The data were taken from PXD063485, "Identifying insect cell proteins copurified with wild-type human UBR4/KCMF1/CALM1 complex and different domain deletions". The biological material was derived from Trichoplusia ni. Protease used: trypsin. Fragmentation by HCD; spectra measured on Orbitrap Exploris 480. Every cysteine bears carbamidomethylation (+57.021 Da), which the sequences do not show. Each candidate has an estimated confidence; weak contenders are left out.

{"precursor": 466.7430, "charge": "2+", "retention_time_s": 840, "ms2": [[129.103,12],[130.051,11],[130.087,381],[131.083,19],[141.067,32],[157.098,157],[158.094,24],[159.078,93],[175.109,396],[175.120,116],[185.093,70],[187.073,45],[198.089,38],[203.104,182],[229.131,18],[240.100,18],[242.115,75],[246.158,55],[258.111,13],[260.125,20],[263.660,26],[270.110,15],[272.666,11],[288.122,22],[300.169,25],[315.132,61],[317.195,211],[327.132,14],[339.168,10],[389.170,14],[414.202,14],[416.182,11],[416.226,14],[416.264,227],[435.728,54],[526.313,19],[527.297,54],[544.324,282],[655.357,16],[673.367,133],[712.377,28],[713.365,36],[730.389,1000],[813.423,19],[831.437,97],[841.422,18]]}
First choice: TTGEQVAAR
Confidence: 99%
Modifications: none; Formula: C37H65N13O15; Calculated monoisotopic mass: 931.4723 Da; Precursor mass error: -0.9 ppm; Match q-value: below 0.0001; Protein match: Pre-mRNA-processing factor 39 isoform X1 (LOC113504863, A0A7E5WSK8); Position in protein: 629-637; Observed mass: 931.471 Da
Assigned peaks: 131.083 = int TG-28, 141.067 = int TG-18, 158.094 = y(1)-17, 159.078 = int TG, 175.109 = a(2), 175.120 = y(1), 185.093 = b(2)-18, 187.073 = int GE, 203.104 = b(2), 229.131 = y(2)-17, 240.100 = int EQ-18, 242.115 = b(3)-18, 246.158 = y(2), 258.111 = int EQ, 260.125 = b(3), 270.110 = int TGE-18, 272.666 = y(5)^2+, 288.122 = int TGE, 300.169 = y(3)-17, 315.132 = int GEQ, 317.195 = y(3), 389.170 = b(4), 414.202 = int GEQV, 416.182 = int TGEQ, 416.226 = y(8)^2+, 416.264 = y(4), 527.297 = y(5)-17, 544.324 = y(5), 655.357 = y(6)-18, 673.367 = y(6), 712.377 = y(7)-18, 713.365 = y(7)-17, 730.389 = y(7), 813.423 = y(8)-18, 831.437 = y(8)